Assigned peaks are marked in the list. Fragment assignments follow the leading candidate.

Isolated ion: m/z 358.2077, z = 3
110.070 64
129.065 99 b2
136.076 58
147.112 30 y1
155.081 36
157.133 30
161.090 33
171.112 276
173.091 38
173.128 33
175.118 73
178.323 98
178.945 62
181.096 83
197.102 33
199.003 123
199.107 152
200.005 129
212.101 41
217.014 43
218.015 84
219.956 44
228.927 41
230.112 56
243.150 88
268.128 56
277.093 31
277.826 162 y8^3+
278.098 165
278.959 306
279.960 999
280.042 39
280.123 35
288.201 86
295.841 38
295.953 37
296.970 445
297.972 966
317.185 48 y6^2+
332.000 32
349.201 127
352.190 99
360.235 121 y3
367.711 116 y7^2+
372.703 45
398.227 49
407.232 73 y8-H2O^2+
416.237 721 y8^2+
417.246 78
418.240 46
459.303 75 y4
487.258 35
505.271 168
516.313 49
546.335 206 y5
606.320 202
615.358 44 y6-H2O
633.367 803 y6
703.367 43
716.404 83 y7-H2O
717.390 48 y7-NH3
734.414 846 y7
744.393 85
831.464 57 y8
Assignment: GALPTSSVGRK
How sure: very high, 99%
Modifications: none
Molecular formula: C45H81N15O15
Precursor mass error: -2.2 ppm
Intensity explained: 37%
Cleavages seen: 8 of 10
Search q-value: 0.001
Precursor neutral mass: 1071.601 Da
Order not fixed by the main ion series: G1-A2, G9-R10

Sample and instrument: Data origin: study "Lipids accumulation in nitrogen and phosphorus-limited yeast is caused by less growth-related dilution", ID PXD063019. Organisms in this study: Yarrowia lipolytica and Rhodotorula toruloides. The sample: strain: IFO0880; material: cells; method: label-free data-dependent acquisition, Orbitrap Fusion Lumos. Digest: trypsin. Fragmentation was carried out by HCD.